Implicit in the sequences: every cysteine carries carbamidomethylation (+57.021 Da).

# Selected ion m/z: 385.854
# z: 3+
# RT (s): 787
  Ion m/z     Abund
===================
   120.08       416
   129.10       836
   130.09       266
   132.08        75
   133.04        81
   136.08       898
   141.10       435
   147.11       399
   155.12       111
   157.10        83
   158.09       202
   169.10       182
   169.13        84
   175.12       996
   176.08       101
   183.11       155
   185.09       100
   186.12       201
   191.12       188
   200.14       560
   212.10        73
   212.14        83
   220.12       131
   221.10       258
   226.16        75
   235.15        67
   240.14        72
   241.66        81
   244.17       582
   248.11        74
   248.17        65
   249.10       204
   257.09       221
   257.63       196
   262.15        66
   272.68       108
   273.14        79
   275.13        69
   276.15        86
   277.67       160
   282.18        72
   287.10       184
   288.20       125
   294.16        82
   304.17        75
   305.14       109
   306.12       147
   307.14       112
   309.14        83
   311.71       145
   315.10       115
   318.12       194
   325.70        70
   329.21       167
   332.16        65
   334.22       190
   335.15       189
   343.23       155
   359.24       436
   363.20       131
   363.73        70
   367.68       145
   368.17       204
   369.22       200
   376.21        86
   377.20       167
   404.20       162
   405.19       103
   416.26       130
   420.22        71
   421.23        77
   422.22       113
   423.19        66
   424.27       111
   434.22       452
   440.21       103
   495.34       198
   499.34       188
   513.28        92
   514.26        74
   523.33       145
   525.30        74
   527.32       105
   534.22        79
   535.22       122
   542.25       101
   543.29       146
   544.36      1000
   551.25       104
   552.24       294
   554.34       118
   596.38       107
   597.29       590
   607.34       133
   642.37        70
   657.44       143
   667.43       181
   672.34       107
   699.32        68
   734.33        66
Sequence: QHGVHYVCR
Certainty: 99%
PTMs: only the fixed ones
Theoretical neutral mass: 1154.5403 Da
Cleavages seen: 5 of 8
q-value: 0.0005
Protein: Tapasin (Tapbp, Q9R233)
Organism: Mus musculus
Neutral mass: 1154.540 Da
Residues whose order the peaks leave open: Q1-V4
Matched peaks:
133.04  Imm-C(cam)
136.08  Imm-Y
158.09  y1-NH3
175.12  y1
249.10  b2-NH3
294.16  internal-HGV
305.14  b3-H2O
306.12  b3-NH3
318.12  y2-NH3
335.15  y2
367.68  y5^2
404.20  b4-H2O
405.19  b4-NH3
422.22  b4
434.22  y3
542.25  b5-NH3
597.29  y4

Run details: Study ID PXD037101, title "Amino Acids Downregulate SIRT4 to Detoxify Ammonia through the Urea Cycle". The sample was obtained from Mus musculus. Sample details: material: liver; extract: carbamyl-lysine peptide immunoenrichment. Protease used: trypsin. The instrument was Orbitrap Fusion Lumos, and the fragmentation method was HCD.